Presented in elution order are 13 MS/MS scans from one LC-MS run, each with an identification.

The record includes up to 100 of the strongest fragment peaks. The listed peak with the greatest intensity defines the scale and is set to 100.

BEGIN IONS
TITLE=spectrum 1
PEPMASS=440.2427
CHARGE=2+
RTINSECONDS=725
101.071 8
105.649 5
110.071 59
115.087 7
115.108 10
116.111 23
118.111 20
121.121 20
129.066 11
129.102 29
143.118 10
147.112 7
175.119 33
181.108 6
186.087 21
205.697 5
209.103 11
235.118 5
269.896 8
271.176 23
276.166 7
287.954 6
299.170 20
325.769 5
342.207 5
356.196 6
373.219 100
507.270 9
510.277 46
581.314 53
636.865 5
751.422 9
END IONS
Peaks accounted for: 175.119: y1 +R, 276.166: y2 +T, 373.219: y3 +P, 510.277: y4 +H, 581.314: y5 +A, 751.422: y7 +GL, 129.066: b2 +AG, 186.087: b3 +G, 299.170: b4 +L, 507.270: b6 +AH, 356.196: y3-NH3, 101.071: a2, 271.176: a4, 181.108: internal AH-CO, 209.103: internal AH, 235.118: internal HP, 110.071: imm H
ID: AGGLAHPTR
P(correct): 0.99
Precursor error: -1.6 ppm
From protein: CSD domain-containing protein (PCOR1329_LOCUS52157, A0ABN9UWB6)

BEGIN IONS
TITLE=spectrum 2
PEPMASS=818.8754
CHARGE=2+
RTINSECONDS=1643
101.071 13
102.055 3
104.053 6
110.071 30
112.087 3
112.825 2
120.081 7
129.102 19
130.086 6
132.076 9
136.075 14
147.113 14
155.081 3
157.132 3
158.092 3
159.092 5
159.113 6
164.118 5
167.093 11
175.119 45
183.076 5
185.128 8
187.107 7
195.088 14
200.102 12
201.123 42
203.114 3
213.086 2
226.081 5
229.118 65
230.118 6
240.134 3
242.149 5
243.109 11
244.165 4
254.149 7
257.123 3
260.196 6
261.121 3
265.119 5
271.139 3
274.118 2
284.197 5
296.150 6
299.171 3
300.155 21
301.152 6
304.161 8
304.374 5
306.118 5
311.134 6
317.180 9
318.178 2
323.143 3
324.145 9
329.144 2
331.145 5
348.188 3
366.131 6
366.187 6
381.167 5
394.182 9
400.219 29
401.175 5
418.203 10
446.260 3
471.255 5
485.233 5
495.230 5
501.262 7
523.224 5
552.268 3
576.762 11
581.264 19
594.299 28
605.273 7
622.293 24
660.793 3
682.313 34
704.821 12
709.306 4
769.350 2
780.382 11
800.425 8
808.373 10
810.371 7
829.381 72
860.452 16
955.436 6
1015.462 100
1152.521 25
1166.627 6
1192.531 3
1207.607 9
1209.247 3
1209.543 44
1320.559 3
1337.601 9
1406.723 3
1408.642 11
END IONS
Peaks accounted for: 175.119: y1 +R, 304.161: y2 +E, 418.203: y3 +N, 581.264: y4 +Y, 682.313: y5 +T, 829.381: y6 +F, 1015.462: y7 +W, 1152.521: y8 +H, 576.762: y8++, 1209.543: y9 +G, 605.273: y9++, 1337.601: y10 +Q, 1408.642: y11 +A, 704.821: y11++, 769.350: y12++ +E, 229.118: b2 +VE, 300.155: b3 +A, 485.233: b5 +QG, 622.293: b6 +H, 808.373: b7 +W, 955.436: b8 +F, 158.092: y1-NH3, 401.175: y3-NH3, 660.793: y10-NH3++, 201.123: a2, 594.299: a6, 780.382: a7, 810.371: parent-NH3++, 167.093: internal GH-CO, 195.088: internal GH, 200.102: internal AQ, 257.123: internal AQG, 265.119: internal TY, 296.150: internal HW-CO, 311.134: internal EAQ-H2O, 323.143: internal QGH, 324.145: internal HW, 329.144: internal EAQ, 381.167: internal GHW, 394.182: internal AQGH, 101.071: imm Q, 102.055: imm E, 110.071: imm H, 112.087: imm R-NH3, 120.081: imm F, 136.075: imm Y, 159.092: imm W
ID: VEAQGHWFTYNER
P(correct): 0.99
Precursor error: -4.1 ppm
From protein: Proteasome alpha-type subunits domain-containing protein (PCOR1329_LOCUS19289, A0ABN9RCJ1)

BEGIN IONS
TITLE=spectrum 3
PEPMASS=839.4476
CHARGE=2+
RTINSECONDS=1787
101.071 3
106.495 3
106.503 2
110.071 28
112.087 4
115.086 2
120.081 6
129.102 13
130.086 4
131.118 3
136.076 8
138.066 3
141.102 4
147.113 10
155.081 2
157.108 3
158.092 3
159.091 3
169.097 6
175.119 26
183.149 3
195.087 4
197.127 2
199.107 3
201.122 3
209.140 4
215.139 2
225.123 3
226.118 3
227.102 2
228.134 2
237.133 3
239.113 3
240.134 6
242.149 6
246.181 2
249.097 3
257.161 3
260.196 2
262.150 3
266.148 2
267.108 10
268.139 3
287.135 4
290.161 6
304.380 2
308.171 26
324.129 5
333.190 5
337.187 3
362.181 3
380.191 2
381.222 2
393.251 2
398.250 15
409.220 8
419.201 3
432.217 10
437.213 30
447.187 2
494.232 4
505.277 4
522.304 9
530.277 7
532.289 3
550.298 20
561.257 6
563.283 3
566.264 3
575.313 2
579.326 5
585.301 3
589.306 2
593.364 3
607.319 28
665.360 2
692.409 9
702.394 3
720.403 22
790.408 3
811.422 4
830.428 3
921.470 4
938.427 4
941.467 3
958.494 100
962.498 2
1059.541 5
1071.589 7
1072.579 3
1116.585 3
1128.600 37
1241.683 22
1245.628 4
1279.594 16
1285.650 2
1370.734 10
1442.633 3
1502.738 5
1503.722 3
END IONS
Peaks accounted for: 175.119: y1 +R, 262.150: y2 +S, 333.190: y3 +A, 575.313: y5 +LE, 790.408: y7 +SQ, 958.494: y9 +PA, 1128.600: y11 +GI, 1241.683: y12 +L, 1370.734: y13 +E, 308.171: b3 +LGH, 437.213: b4 +E, 550.298: b5 +L, 607.319: b6 +G, 720.403: b7 +I, 157.108: y1-H2O, 158.092: y1-NH3, 941.467: y9-NH3, 290.161: b3-H2O, 419.201: b4-H2O, 532.289: b5-H2O, 589.306: b6-H2O, 702.394: b7-H2O, 409.220: a4, 522.304: a5, 579.326: a6, 692.409: a7, 141.102: internal PA-CO, 169.097: internal PA, 195.087: internal GH, 239.113: internal HE-CO, 242.149: internal QL, 249.097: internal HE-H2O, 267.108: internal HE, 287.135: internal ASQ, 324.129: internal GHE, 362.181: internal HEL-H2O, 380.191: internal HEL, 101.071: imm Q, 110.071: imm H, 112.087: imm R-NH3
ID: LGHELGIPASQLEASR
P(correct): 0.99
Precursor error: -2.3 ppm
From protein: isopentenyl-diphosphate Delta-isomerase (PCOR1329_LOCUS38238, A0ABN9TE63)

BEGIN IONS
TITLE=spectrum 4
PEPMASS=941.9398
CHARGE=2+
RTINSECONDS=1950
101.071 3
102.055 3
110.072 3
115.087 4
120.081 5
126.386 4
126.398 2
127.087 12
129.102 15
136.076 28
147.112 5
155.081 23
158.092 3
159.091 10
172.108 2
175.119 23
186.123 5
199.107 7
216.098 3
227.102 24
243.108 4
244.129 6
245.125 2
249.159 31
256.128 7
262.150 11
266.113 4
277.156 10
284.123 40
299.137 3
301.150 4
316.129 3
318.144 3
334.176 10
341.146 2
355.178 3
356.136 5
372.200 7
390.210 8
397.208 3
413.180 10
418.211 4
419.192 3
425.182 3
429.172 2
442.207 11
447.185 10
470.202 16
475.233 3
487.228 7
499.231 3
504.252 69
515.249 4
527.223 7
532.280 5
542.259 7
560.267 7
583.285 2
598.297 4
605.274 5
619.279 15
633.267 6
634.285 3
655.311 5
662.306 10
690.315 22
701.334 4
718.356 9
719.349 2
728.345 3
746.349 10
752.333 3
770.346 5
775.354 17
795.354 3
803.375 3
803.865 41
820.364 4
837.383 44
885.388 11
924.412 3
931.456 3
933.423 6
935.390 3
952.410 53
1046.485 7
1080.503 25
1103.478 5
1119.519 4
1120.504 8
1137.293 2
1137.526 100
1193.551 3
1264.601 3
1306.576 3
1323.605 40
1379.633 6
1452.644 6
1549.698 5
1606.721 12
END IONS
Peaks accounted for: 175.119: y1 +R, 262.150: y2 +S, 390.210: y3 +Q, 504.252: y4 +N, 619.279: y5 +D, 690.315: y6 +A, 837.383: y7 +F, 952.410: y8 +D, 1080.503: y9 +K, 1137.526: y10 +G, 1323.605: y11 +W, 662.306: y11++, 1452.644: y12 +E, 1549.698: y13 +P, 775.354: y13++, 1606.721: y14 +G, 803.865: y14++, 885.388: y15++ +Y, 277.156: b2 +LY, 334.176: b3 +G, 560.267: b5 +PE, 746.349: b6 +W, 803.375: b7 +G, 1046.485: b9 +KD, 1193.551: b10 +F, 1264.601: b11 +A, 1379.633: b12 +D, 158.092: y1-NH3, 245.125: y2-NH3, 372.200: y3-H2O, 487.228: y4-NH3, 820.364: y7-NH3, 935.390: y8-NH3, 1119.519: y10-H2O, 1120.504: y10-NH3, 1306.576: y11-NH3, 795.354: y14-NH3++, 542.259: b5-H2O, 728.345: b6-H2O, 249.159: a2, 718.356: a6, 933.423: parent-NH3++, 127.087: internal GP-CO, 155.081: internal GP, 186.123: internal GK, 199.107: internal PE-CO, 216.098: internal QS, 227.102: internal PE, 243.108: internal NQ, 244.129: internal KD, 266.113: internal GPE-H2O, 284.123: internal GPE, 301.150: internal GKD, 316.129: internal EW, 318.144: internal YGP, 413.180: internal PEW, 429.172: internal ADNQ, 447.185: internal YGPE, 470.202: internal GPEW, 598.297: internal PEWGK, 101.071: imm Q, 102.055: imm E, 120.081: imm F, 136.076: imm Y, 159.091: imm W
ID: LYGPEWGKDFADNQSR
P(correct): 0.99
Precursor error: +0.3 ppm

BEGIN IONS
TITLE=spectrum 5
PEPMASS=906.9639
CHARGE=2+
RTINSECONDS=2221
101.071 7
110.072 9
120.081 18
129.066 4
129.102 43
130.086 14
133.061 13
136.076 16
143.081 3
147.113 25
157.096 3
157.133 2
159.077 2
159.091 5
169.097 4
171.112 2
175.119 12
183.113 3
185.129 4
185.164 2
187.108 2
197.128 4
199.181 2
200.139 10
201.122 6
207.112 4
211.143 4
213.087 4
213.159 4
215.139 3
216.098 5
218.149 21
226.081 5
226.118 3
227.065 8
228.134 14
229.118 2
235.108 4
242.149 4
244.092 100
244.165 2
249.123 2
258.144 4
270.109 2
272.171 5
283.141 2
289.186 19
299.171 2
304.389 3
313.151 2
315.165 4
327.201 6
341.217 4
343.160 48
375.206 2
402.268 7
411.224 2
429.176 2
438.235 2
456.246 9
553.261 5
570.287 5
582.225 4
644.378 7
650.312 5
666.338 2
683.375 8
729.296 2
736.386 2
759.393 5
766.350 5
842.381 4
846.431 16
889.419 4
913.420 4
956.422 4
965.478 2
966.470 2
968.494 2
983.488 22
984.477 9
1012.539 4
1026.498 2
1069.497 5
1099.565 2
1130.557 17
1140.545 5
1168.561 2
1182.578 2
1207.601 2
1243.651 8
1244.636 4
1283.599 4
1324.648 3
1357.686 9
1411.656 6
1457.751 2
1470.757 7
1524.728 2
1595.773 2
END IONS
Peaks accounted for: 147.113: y1 +K, 218.149: y2 +A, 289.186: y3 +A, 402.268: y4 +L, 644.378: y6 +NQ, 759.393: y7 +D, 846.431: y8 +S, 983.488: y9 +H, 1130.557: y10 +F, 1243.651: y11 +L, 1357.686: y12 +N, 1470.757: y13 +L, 244.092: b2 +DQ, 343.160: b3 +V, 456.246: b4 +L, 570.287: b5 +N, 683.375: b6 +L, 1283.599: b11, 1411.656: b12 +Q, 1524.728: b13 +L, 1595.773: b14 +A, 129.102: y1-H2O, 130.086: y1-NH3, 200.139: y2-H2O, 201.122: y2-NH3, 965.478: y9-H2O, 966.470: y9-NH3, 226.081: b2-H2O, 227.065: b2-NH3, 438.235: b4-H2O, 553.261: b5-NH3, 666.338: b6-NH3, 216.098: a2, 315.165: a3, 143.081: internal AA, 157.133: internal LA-CO, 185.129: internal LA, 185.164: internal VL-CO, 213.159: internal VL, 228.134: internal QV, 242.149: internal QL, 327.201: internal VLN, 341.217: internal QVL, 101.071: imm Q, 110.072: imm H, 120.081: imm F
ID: DQVLNLFHSDNQLAAK
P(correct): 0.99
Precursor error: -1.9 ppm
From protein: glycine--tRNA ligase (PCOR1329_LOCUS71304, A0ABN9WWQ2)

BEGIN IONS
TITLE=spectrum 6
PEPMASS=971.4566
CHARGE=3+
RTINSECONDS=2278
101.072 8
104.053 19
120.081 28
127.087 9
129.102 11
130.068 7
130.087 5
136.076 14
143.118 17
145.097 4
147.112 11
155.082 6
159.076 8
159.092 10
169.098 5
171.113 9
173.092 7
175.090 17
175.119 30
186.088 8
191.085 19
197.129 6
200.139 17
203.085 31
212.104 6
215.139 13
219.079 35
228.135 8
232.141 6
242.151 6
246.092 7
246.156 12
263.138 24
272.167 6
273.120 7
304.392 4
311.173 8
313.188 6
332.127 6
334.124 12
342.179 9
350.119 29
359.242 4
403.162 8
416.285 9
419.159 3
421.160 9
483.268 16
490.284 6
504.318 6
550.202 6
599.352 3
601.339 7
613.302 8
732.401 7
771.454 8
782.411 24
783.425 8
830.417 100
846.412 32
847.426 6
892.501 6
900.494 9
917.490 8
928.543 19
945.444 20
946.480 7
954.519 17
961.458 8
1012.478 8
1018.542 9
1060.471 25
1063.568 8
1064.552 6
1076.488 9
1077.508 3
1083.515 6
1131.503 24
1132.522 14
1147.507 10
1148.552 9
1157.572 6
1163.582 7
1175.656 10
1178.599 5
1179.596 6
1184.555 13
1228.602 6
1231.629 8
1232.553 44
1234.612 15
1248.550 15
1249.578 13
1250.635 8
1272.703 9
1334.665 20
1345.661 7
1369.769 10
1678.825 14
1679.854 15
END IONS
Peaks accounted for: 175.119: y1 +R, 246.156: y2 +A, 359.242: y3 +I, 490.284: y4 +M, 830.417: y7 +PNE, 945.444: y8 +D, 1060.471: y9 +D, 1131.503: y10 +A, 1232.553: y11 +T, 1345.661: y12 +I, 203.085: b2 +MA, 334.124: b3 +M, 1148.552: b11, 1147.507: b22++, 175.090: a2, 273.120: internal SAN, 101.072: imm Q, 104.053: imm M, 120.081: imm F
ID: MAMTETGQGKLFSANITADDPNEMIAR
P(correct): 0.99
Precursor error: -1.2 ppm
From protein: ribulose-bisphosphate carboxylase (rbcL, U3NH41)

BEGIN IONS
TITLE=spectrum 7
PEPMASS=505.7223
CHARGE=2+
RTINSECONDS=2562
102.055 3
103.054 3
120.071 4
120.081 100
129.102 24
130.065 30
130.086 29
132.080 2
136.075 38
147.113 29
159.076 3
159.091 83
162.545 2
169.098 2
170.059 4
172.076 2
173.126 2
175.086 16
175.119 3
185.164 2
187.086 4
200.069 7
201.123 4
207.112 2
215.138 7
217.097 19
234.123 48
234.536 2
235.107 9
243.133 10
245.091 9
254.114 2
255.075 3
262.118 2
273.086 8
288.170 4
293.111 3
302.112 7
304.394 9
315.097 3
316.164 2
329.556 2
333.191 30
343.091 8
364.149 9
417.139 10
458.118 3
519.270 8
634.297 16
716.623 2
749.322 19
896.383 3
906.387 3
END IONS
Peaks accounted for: 147.113: y1 +K, 333.191: y2 +W, 519.270: y3 +W, 634.297: y4 +D, 749.322: y5 +D, 896.383: y6 +F, 262.118: b2 +NF, 129.102: y1-H2O, 130.086: y1-NH3, 316.164: y2-NH3, 245.091: b2-NH3, 234.123: a2, 302.112: internal DW, 417.139: internal DDW, 120.081: imm F, 159.091: imm W
ID: NFDDWWK
P(correct): 0.99
Precursor error: +0.7 ppm
From protein: 1-deoxy-D-xylulose-5-phosphate reductoisomerase (PCOR1329_LOCUS63291, A0ABN9W1Z1)

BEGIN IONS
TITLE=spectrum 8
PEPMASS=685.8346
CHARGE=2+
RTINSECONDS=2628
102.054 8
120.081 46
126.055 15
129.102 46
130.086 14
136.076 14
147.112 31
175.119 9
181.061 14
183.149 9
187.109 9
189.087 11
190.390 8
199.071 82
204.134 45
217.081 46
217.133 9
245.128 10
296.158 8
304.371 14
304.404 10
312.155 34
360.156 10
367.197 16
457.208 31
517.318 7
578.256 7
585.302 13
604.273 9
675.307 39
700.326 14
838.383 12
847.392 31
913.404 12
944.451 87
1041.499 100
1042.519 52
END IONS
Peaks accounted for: 147.112: y1 +K, 204.134: y2 +G, 367.197: y3 +Y, 585.302: y5 +FA, 700.326: y6 +D, 847.392: y7 +F, 944.451: y8 +P, 1041.499: y9 +P, 217.081: b2 +ES, 129.102: y1-H2O, 130.086: y1-NH3, 187.109: y2-NH3, 199.071: b2-H2O, 312.155: b3-H2O, 102.054: a1, 189.087: a2, 217.133: internal PF-CO, 245.128: internal PF, 360.156: internal PFD, 457.208: internal PPFD, 578.256: internal PFDFA, 604.273: internal PPFDF, 675.307: internal PPFDFA, 120.081: imm F, 136.076: imm Y
ID: ESLPPFDFAYGK
P(correct): 0.99
Precursor error: -0.6 ppm
From protein: Mitochondrial carrier protein (PCOR1329_LOCUS81173, A0ABN9Y2V0)

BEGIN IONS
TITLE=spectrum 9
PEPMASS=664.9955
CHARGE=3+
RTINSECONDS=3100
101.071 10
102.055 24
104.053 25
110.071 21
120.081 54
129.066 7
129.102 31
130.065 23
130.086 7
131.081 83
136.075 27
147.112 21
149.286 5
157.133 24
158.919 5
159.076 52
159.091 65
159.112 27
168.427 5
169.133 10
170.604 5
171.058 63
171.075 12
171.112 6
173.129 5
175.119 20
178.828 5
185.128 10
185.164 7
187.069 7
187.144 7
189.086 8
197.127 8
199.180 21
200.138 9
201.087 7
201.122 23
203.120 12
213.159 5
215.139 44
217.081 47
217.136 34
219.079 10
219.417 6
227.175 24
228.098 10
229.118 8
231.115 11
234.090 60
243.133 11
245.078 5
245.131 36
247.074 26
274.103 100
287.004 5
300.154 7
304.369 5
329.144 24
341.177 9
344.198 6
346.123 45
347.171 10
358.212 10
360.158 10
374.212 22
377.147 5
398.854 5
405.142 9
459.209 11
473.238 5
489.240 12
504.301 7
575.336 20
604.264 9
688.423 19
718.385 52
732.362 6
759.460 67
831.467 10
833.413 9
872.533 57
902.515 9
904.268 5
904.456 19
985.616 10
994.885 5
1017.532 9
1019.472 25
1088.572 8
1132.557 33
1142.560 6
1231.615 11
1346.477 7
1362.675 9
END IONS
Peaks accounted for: 175.119: y1 +R, 374.212: y3 +AQ, 489.240: y4 +D, 604.264: y5 +D, 732.362: y6 +K, 833.413: y7 +T, 1019.472: y9 +DA, 1132.557: y10 +L, 1231.615: y11 +V, 1362.675: y12 +M, 159.076: b2 +SA, 274.103: b3 +D, 405.142: b4 +M, 1142.560: b11-H2O, 131.081: a2, 377.147: a4, 300.154: internal LDA, 344.198: internal LMV, 358.212: internal MIL, 360.158: internal DMI, 473.238: internal DMIL, 101.071: imm Q, 104.053: imm M
ID: SADMILMVLDATKDDAQR
P(correct): 0.99
Precursor error: -0.5 ppm
From protein: OBG-type G domain-containing protein (PCOR1329_LOCUS27731, A0ABN9S9G1)

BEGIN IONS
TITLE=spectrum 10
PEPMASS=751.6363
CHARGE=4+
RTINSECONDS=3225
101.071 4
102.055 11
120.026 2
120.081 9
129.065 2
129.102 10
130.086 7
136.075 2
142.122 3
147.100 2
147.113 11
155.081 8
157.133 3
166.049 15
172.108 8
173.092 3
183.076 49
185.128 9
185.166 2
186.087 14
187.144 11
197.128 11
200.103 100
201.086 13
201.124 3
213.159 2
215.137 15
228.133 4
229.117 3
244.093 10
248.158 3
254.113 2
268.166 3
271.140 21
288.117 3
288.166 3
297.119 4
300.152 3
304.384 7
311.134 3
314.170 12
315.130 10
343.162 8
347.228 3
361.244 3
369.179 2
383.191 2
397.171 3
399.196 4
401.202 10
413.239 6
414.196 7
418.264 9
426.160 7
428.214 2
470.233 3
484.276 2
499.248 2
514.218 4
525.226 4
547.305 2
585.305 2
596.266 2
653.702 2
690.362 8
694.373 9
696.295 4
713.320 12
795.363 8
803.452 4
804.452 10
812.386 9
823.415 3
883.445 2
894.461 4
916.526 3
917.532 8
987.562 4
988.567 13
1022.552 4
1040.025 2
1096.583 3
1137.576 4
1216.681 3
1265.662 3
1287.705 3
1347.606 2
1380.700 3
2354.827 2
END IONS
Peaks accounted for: 147.113: y1 +K, 347.228: y3 +SL, 418.264: y4 +A, 547.305: y5 +E, 694.373: y6 +F, 823.415: y7 +E, 894.461: y8 +A, 1022.552: y9 +K, 1137.576: y10 +D, 1265.662: y11 +K, 1380.700: y12 +D, 883.445: y16++, 1040.025: y19++ +AEI, 1096.583: y20++ +I, 200.103: b2 +AQ, 271.140: b3 +A, 399.196: b4 +Q, 470.233: b5 +A, 713.320: b7 +NE, 812.386: b8 +V, 129.102: y1-H2O, 130.086: y1-NH3, 201.124: y4-NH3++, 183.076: b2-NH3, 254.113: b3-NH3, 696.295: b7-NH3, 795.363: b8-NH3, 172.108: a2, 157.133: internal IA-CO, 173.092: internal AE-CO, 185.128: internal IA, 185.166: internal VI-CO, 186.087: internal AN, 201.086: internal AE, 213.159: internal VI, 228.133: internal IN, 229.117: internal EV, 244.093: internal NE, 288.117: internal EAS, 297.119: internal ANE-H2O, 314.170: internal IAE, 315.130: internal ANE, 343.162: internal NEV, 413.239: internal EVIA, 414.196: internal ANEV, 428.214: internal AEIN, 101.071: imm Q, 102.055: imm E, 120.081: imm F
ID: AQAQANEVIAEINASIDKDKAEFEASLK
P(correct): 0.99
Precursor error: -1.2 ppm
From protein: Uncharacterized protein (PCOR1329_LOCUS76056, A0ABN9XEL0)
Looks chimeric with: LTADIALLAEEITK/2 at m/z 750.93, with 215.137: b2, 248.158: y2, 361.244: y3, 401.202: b4, 690.362: y6, 803.452: y7, 916.526: y8

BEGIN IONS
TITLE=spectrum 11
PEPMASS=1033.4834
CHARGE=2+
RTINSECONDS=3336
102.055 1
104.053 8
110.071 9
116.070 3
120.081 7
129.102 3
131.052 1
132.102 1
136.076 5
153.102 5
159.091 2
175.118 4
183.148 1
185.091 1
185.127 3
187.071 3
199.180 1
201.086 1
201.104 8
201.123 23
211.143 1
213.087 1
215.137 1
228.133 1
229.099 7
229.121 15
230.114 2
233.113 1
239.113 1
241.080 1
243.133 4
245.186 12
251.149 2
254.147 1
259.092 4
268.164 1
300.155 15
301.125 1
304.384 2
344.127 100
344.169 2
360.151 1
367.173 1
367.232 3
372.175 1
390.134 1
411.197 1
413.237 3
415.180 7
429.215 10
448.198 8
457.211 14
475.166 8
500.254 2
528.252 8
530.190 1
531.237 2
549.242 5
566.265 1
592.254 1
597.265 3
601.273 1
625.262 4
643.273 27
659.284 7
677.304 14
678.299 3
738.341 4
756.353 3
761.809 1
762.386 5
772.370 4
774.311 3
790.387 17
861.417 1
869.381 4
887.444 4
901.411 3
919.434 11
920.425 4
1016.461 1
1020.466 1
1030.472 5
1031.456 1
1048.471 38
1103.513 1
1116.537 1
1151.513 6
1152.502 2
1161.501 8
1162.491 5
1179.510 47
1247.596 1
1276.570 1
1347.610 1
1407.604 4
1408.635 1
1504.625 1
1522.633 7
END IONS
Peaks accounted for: 132.102: y1 +I, 245.186: y2 +L, 887.444: y8, 448.198: b3 +FYH, 549.242: b4 +T, 677.304: b5 +Q, 790.387: b6 +I, 919.434: b7 +E, 1048.471: b8 +E, 1179.510: b9 +M, 1276.570: b10 +P, 1407.604: b11 +M, 1522.633: b12 +D, 413.237: y4-H2O, 531.237: b4-H2O, 772.370: b6-H2O, 901.411: b7-H2O, 1030.472: b8-H2O, 1161.501: b9-H2O, 1162.491: b9-NH3, 1504.625: b12-H2O, 1151.513: a9, 300.155: internal DIA, 344.127: internal PMD, 367.173: internal HTQ, 372.175: internal IEE, 390.134: internal EEM, 415.180: internal DIAD, 457.211: internal PMDI, 475.166: internal MPMD, 528.252: internal PMDIA, 643.273: internal PMDIAD, 102.055: imm E, 104.053: imm M, 110.071: imm H, 120.081: imm F, 136.076: imm Y
ID: FYHTQIEEMPMDIADLI
P(correct): 0.99
Precursor error: -0.7 ppm
From protein: RNA helicase (PCOR1329_LOCUS2395, A0ABN9PIV8)

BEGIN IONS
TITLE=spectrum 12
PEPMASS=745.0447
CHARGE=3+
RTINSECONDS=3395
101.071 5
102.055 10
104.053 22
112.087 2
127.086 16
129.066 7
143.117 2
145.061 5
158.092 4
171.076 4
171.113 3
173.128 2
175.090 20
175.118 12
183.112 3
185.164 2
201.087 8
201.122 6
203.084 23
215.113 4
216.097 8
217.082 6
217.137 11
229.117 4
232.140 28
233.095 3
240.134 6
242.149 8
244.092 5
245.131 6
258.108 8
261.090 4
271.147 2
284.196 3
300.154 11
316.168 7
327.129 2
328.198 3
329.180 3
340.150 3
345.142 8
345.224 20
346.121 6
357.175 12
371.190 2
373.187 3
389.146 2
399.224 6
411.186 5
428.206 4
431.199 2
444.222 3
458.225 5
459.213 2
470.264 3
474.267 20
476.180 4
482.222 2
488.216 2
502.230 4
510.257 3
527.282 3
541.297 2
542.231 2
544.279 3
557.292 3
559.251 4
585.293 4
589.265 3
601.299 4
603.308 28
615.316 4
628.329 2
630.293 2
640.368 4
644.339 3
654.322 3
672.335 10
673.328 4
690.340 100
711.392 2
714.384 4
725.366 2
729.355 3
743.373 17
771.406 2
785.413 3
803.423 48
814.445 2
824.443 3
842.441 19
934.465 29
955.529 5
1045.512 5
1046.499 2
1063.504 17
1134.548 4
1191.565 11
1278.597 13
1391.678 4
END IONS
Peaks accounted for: 175.118: y1 +R, 232.140: y2 +G, 345.224: y3 +L, 474.267: y4 +E, 603.308: y5 +E, 690.340: y6 +S, 803.423: y7 +I, 934.465: y8 +M, 1063.504: y9 +E, 1134.548: y10 +A, 1191.565: y11 +G, 1278.597: y12 +S, 1391.678: y13 +L, 203.084: b2 +AM, 316.168: b3 +L, 444.222: b4 +Q, 559.251: b5 +D, 672.335: b6 +L, 743.373: b7 +A, 842.441: b8 +V, 955.529: b9 +L, 158.092: y1-NH3, 215.113: y2-NH3, 328.198: y3-NH3, 585.293: y5-H2O, 785.413: y7-H2O, 542.231: b5-NH3, 654.322: b6-H2O, 725.366: b7-H2O, 175.090: a2, 644.339: a6, 814.445: a8, 129.066: internal GA, 143.117: internal AV-CO, 145.061: internal SG, 171.113: internal AV, 173.128: internal LS-CO, 183.112: internal LS-H2O, 201.087: internal AE, 201.122: internal LS, 216.097: internal SGA, 217.082: internal SE, 217.137: internal ML-CO, 229.117: internal DL, 233.095: internal EM-CO, 242.149: internal LQ, 244.092: internal QD, 245.131: internal ML, 258.108: internal GAE, 261.090: internal EM, 284.196: internal LAV, 300.154: internal DLA, 329.180: internal LSGA, 345.142: internal SGAE, 346.121: internal SEE, 357.175: internal LQD, 373.187: internal MLQ, 389.146: internal GAEM, 399.224: internal DLAV, 488.216: internal MLQD, 101.071: imm Q, 102.055: imm E, 104.053: imm M, 112.087: imm R-NH3
ID: AMLQDLAVLSGAEMISEELGR
P(correct): 0.99
Precursor error: -0.3 ppm

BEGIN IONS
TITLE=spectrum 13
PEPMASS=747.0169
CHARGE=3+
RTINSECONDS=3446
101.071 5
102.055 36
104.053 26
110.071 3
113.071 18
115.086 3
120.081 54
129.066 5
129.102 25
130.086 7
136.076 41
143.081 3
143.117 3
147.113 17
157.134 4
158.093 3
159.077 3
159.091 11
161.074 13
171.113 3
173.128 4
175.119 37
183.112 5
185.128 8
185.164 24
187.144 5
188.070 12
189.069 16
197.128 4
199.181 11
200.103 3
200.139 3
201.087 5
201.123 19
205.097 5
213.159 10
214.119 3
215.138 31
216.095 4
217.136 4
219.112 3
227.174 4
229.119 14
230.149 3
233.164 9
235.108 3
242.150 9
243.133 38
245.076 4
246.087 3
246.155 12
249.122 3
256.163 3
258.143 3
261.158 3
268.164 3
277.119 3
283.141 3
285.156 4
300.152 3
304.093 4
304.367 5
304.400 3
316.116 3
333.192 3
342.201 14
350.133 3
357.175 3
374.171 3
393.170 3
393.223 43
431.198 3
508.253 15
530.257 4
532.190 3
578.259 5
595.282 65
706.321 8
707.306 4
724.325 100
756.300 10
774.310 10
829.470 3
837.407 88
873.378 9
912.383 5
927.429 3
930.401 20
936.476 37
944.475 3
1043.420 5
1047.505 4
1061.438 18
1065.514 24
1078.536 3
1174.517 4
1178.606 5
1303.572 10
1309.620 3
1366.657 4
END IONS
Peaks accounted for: 175.119: y1 +R, 246.155: y2 +A, 393.223: y3 +F, 508.253: y4 +D, 595.282: y5 +S, 724.325: y6 +E, 837.407: y7 +I, 936.476: y8 +V, 1065.514: y9 +E, 1178.606: y10 +L, 1309.620: y11 +M, 1366.657: y12 +G, 189.069: b2 +GM, 246.087: b3 +G, 774.310: b9, 873.378: b10 +V, 930.401: b11 +G, 1061.438: b12 +M, 1174.517: b13 +L, 1303.572: b14 +E, 158.093: y1-NH3, 578.259: y5-NH3, 706.321: y6-H2O, 707.306: y6-NH3, 1047.505: y9-H2O, 756.300: b9-H2O, 912.383: b11-H2O, 1043.420: b12-H2O, 161.074: a2, 101.071: internal AG-CO, 129.066: internal AG, 185.164: internal VI-CO, 201.087: internal EA, 201.123: internal EV-CO, 213.159: internal VI, 214.119: internal GGV, 215.138: internal LE-CO, 219.112: internal FA, 229.119: internal EV, 243.133: internal LE, 245.076: internal DE, 256.163: internal GVV, 285.156: internal AGGV, 304.093: internal MGD, 316.116: internal DEA, 342.201: internal LEV, 350.133: internal SDF, 374.171: internal MLE, 431.198: internal GMLE, 102.055: imm E, 104.053: imm M, 120.081: imm F
ID: GMGDEAGGVVGMLEVIESDFAR
P(correct): 0.99
Precursor error: -0.4 ppm

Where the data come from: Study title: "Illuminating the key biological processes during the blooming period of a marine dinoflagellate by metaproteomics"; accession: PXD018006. Material from Prorocentrum donghaiense was analysed. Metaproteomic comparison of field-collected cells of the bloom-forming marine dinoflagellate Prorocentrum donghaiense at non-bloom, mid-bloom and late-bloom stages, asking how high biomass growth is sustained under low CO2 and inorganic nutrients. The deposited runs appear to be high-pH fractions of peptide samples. Experimental condition: material: cells (field phytoplankton); setting: coastal sea, dinoflagellate bloom area; extract: tryptic peptides, high-pH reversed-phase fraction. Cleavage enzyme: trypsin. Fragment spectra were generated by HCD and measured on Q Exactive HF.